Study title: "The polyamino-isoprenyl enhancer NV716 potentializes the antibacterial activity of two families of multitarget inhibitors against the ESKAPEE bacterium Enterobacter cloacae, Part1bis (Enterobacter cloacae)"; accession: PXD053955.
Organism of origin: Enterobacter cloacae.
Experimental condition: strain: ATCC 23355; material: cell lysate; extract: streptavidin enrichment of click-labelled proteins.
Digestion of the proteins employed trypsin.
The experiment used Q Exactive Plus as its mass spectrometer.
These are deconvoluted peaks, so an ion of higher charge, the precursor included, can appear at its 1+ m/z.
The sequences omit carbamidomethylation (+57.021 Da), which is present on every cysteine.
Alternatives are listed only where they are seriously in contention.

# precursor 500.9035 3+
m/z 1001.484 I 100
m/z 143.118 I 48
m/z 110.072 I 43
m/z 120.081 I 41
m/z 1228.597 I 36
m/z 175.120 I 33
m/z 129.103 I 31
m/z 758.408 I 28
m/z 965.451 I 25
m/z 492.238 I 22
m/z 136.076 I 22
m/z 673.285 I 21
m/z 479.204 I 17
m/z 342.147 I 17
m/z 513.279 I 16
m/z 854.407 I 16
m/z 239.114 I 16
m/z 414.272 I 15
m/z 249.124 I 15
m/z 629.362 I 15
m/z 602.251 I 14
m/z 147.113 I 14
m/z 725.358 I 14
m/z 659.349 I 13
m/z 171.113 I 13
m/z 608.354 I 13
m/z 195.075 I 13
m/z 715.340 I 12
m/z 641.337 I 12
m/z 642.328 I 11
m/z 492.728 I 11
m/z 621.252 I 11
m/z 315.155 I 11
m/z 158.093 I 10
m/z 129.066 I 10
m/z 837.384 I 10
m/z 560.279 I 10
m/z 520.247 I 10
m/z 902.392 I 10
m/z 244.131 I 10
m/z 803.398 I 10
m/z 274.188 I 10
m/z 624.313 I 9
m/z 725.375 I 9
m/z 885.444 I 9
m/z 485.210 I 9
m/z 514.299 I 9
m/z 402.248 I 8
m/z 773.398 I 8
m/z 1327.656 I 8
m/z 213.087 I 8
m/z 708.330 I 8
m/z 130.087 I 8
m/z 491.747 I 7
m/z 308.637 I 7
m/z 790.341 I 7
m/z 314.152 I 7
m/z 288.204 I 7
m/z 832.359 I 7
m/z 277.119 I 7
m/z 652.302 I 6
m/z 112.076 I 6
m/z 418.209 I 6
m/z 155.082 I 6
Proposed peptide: DRENSLLGHSGCR (confidence 99%)
Modified residues: only the fixed ones
Mass error: -0.8 ppm
Bonds covered: 6 of 12
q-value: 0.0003
Precursor neutral mass: 1499.689 Da
Explained peaks:
imm(H) 110.07
y1-NH3 158.09
y1 175.12
y5++ 308.64
y4 479.20
b5 602.25
y6 673.29
b6 715.34
b8 885.44